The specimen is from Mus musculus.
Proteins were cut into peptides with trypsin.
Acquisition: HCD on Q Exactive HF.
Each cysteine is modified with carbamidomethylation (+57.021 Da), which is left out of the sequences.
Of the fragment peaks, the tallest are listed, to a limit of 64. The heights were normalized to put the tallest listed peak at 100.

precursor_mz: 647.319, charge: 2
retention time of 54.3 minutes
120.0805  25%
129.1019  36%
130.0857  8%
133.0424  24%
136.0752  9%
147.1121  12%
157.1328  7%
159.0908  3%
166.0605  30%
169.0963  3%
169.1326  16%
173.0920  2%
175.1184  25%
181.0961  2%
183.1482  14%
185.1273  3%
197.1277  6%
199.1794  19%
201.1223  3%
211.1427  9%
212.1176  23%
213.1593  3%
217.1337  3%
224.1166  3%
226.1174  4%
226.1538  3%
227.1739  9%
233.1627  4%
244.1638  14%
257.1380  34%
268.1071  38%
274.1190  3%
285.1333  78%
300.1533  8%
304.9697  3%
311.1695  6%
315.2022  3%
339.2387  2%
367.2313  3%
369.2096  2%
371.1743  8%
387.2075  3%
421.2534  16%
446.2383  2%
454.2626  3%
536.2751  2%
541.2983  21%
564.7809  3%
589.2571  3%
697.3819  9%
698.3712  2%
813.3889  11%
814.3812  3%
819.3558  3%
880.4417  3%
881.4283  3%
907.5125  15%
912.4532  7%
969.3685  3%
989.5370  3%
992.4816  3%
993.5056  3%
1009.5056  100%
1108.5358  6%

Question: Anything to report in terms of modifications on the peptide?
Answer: No reportable modification.

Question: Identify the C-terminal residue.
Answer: That is arginine (R).

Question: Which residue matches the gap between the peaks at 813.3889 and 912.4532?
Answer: That is a gap of 99.0643, so it matches valine (V) (residue mass 99.0684).

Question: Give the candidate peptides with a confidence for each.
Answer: FHPVNYDVFR, 0.99

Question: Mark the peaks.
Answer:
ion	m/z
imm. F	120.0805
imm. Y	136.0752
internal PV-CO	169.1326
y1	175.1184
internal PV	197.1277
a2	257.1380
b2	285.1333
internal PVN	311.1695
y3	421.2534
y4	536.2751
y9-H2O^2+	564.7809
internal PVNYD	589.2571
y6	813.3889
y7	912.4532
y8-NH3	992.4816
y8	1009.5056
Another precursor seems to contribute: IICPIGVPEAPK, charge 2, m/z 647.36; its peaks: y1 147.1121, b2 227.1739, y2 244.1638, y3 315.2022, b3 387.2075, y5 541.2983, y7 697.3819